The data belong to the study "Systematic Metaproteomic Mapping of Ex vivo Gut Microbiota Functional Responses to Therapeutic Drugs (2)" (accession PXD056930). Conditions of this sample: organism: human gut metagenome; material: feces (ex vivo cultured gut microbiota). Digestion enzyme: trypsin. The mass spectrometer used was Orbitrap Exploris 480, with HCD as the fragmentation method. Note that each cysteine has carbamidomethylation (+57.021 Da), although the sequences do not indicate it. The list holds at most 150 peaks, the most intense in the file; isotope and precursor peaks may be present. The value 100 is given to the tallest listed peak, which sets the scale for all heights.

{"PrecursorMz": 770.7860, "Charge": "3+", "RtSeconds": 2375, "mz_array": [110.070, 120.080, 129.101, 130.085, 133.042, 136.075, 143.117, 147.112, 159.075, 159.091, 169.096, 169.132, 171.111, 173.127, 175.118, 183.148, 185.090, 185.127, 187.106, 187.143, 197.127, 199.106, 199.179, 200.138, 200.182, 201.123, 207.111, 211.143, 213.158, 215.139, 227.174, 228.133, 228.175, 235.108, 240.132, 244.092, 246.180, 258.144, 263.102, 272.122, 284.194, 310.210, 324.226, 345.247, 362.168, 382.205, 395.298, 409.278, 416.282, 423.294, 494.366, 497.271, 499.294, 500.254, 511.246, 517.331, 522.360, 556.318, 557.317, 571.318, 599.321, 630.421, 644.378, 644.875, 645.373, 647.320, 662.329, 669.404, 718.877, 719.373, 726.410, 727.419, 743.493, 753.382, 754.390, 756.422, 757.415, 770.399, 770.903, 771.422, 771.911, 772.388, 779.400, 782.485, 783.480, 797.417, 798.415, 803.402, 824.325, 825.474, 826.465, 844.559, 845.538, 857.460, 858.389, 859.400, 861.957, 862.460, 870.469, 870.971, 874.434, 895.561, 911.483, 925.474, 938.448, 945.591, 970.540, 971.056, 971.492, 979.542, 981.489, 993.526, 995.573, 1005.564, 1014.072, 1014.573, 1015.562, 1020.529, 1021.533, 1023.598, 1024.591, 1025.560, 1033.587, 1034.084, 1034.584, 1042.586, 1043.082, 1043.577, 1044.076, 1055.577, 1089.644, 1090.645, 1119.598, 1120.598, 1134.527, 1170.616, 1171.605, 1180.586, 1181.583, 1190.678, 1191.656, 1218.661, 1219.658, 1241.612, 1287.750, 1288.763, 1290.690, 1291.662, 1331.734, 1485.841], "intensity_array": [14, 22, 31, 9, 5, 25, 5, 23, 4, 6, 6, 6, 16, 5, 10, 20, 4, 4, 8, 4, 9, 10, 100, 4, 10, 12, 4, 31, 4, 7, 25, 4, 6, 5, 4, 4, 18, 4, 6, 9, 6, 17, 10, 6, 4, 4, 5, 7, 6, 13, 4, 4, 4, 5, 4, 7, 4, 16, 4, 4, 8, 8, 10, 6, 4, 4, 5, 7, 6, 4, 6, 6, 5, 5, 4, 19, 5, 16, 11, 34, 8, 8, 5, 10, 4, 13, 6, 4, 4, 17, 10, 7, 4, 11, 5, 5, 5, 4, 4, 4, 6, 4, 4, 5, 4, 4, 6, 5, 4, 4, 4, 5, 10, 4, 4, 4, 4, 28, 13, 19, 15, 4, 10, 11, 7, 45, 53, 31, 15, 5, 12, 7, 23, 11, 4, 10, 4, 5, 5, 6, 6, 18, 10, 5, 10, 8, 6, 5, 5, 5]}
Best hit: LIGSAQRVPTPTGSTTILTAVVK
Estimated confidence: 0.99
Molecular formula: C102H180N28O32; Calculated monoisotopic mass: 2309.3318 Da; Error: +1.9 ppm
Peak identities: a2 199.179 | y21^2 M+1 1043.082 | y21^2 1042.586 | y1-H2O 129.101 | y21^2 M+2 1043.577 | b2 227.174 | y1 147.112 | b10 1023.598 | y2 246.180 | y21^2 M+3 1044.076 | y11 1089.644 | y21-H2O^2 M+1 1034.084 | y21-H2O^2 1033.587 | y13^2 644.378 | a2 M+1 200.182 | y13 1287.750 | y1-NH3 130.085 | y6 630.421 | y13 M+1 1288.763 | y21-H2O^2 M+2 1034.584 | y11 M+1 1090.645 | y5 517.331 | y3 345.247 | b2 M+1 228.175 | b3 284.194 | b7 726.410 | y13^2 M+1 644.875 | y12 1190.678 | y4 416.282 | b7 M+1 727.419 | y3^2 173.127 | y7 743.493 | y15 1485.841 | b10-H2O 1005.564 | y20^2 1014.072 | internal-IGS 258.144 | y20^2 M+1 1014.573 | internal-IGS-H2O 240.132 | y13^2 M+2 645.373 | y9 945.591